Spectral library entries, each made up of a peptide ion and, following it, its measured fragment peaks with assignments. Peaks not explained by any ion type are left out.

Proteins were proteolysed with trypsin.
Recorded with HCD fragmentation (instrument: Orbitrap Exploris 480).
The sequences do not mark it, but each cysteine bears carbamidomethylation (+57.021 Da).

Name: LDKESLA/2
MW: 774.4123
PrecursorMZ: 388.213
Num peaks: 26
201.123 42 a2
203.139 17 y2
229.118 20 b2
287.147 8 b5 2+
312.155 11 internal ESL-H2O
327.166 8 internal KES-H2O
330.165 5 internal ESL
339.202 6 b3-H2O
345.176 14 internal KES
355.160 21 internal DKE-H2O
357.213 12 b3
373.171 41 internal DKE
419.213 5 y4
458.260 16 a4
460.203 36 internal DKES
468.244 28 b4-H2O
486.254 23 b4
545.292 74 a5
547.307 48 y5
555.276 51 b5-H2O
573.287 92 b5
644.325 12 y6-H2O
658.376 10 a6
662.335 100 y6
668.362 10 b6-H2O
686.370 11 b6
Match confidence: 99%

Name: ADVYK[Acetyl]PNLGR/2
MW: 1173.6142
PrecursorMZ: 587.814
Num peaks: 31
126.091 28 K(ac)-NH3 immonium
136.075 24 Y immonium
143.117 3 K(ac) immonium
158.092 2 y1-NH3
159.076 3 a2
175.119 5 y1
187.071 8 b2
212.102 3 internal PN
228.133 1 internal NL
232.140 3 y2
235.144 3 internal VY-CO
258.145 3 a3
263.138 2 internal VY
278.663 1 y5 2+
286.139 15 b3
325.187 2 internal PNL
334.175 10 internal YK[Acetyl]
345.224 1 y3
363.715 4 y6 2+
421.207 3 a4
433.242 3 internal VYK[Acetyl]
442.240 2 y4-NH3
445.246 2 y7 2+
449.203 1 b4
459.266 3 y4
539.291 5 y5-NH3
556.319 100 y5
726.424 29 y6
889.486 33 y7
988.554 5 y8
1103.580 1 y9
Match confidence: 90%

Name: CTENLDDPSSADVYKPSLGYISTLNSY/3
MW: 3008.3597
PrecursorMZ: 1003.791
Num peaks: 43
133.043 34 a1
136.075 100 Y immonium
174.087 20 internal NS-CO
182.081 42 y1
200.139 12 internal NL-CO
202.082 77 internal NS
215.139 13 internal TL
228.134 33 internal NL
229.118 26 internal LD
234.091 19 a2
244.075 15 b2-H2O
251.103 20 y2-H2O
262.085 40 b2
269.112 61 y2
292.165 24 internal YK
315.166 15 internal LNS
329.182 13 internal TLN
345.143 17 internal TEN
365.144 41 y3-H2O
366.128 39 y3-NH3
373.116 28 b3-H2O
383.155 52 y3
391.127 34 b3
416.213 20 internal STLN
458.186 42 internal NLDD
479.215 16 y4-NH3
488.144 13 b4-NH3
505.170 42 b4
518.260 23 internal PSLGY
557.255 12 internal PSSADV
590.260 15 a5
601.227 27 b5-NH3
618.254 63 b5
631.345 23 internal PSLGYI
667.295 15 y6-NH3
733.283 38 b6
830.296 12 b7-H2O
831.284 17 b7-NH3
848.309 63 b7
1025.459 21 b19 2+
1106.994 16 b20 2+
1305.489 15 b12
1404.562 18 b13
Match confidence: 99%

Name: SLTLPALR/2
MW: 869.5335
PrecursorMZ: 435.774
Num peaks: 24
158.092 2 y1-NH3
169.097 5 internal PA
173.128 100 a2
175.119 15 y1
187.144 12 internal LT-CO
197.128 3 internal LT-H2O
201.123 30 b2
215.138 4 internal LT
228.650 10 y4 2+
271.176 3 y2-NH3
282.181 3 internal LPA
284.160 24 b3-H2O
288.202 1 y2
302.170 14 b3
342.214 1 y3-NH3
359.239 3 y3
397.244 2 b4-H2O
438.281 1 y4-H2O
439.265 13 y4-NH3
456.292 89 y4
552.348 1 y5-NH3
569.376 20 y5
652.414 2 y6-H2O
670.424 84 y6
Match confidence: 99%